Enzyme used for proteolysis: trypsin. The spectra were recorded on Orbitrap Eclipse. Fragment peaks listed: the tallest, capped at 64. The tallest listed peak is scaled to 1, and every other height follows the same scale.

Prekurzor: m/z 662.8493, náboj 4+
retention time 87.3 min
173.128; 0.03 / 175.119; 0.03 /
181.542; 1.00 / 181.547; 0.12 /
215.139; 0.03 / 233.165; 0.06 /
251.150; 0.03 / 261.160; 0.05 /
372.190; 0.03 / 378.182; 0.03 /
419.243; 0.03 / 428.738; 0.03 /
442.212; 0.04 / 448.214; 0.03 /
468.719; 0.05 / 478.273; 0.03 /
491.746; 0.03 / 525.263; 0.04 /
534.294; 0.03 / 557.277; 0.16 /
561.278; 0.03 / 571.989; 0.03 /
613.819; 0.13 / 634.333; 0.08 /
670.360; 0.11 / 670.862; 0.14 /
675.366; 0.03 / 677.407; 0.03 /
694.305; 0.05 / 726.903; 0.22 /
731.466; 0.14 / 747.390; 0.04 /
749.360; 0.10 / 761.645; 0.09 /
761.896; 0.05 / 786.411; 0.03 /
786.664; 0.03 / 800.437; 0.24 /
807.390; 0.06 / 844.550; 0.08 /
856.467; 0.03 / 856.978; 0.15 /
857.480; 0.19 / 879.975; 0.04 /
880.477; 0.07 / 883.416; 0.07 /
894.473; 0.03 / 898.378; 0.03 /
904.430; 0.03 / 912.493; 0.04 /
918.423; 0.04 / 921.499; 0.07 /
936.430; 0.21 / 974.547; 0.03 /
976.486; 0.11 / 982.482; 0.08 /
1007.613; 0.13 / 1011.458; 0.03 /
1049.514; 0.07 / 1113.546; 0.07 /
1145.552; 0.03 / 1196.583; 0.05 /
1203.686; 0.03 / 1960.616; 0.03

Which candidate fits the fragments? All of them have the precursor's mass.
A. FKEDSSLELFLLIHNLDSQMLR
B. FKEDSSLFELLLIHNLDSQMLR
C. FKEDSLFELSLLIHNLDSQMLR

Choice A (FKEDSSLELFLLIHNLDSQMLR). Count of matched b and y ions: 20 for A, 14 for B and 11 for C.

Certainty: very strong
Matched peaks:
175.119 → y1 +R
419.243 → y3 +ML
634.333 → y5 +SQ
749.360 → y6 +D
976.486 → y8 +NL
1113.546 → y9 +H
557.277 → y9 2+
613.819 → y10 2+ +I
670.360 → y11 2+ +L
726.903 → y12 2+ +L
800.437 → y13 2+ +F
856.978 → y14 2+ +L
921.499 → y15 2+ +E
694.305 → b6
807.390 → b7 +L
936.430 → b8 +E
468.719 → b8 2+
1049.514 → b9 +L
525.263 → b9 2+
1196.583 → b10 +F
912.493 → y15-H2O 2+
918.423 → b8-H2O
233.165 → internal-LF-CO
251.150 → internal-IH
261.160 → internal-LF
670.862 → y11 2+ isotope
857.480 → y14 2+ isotope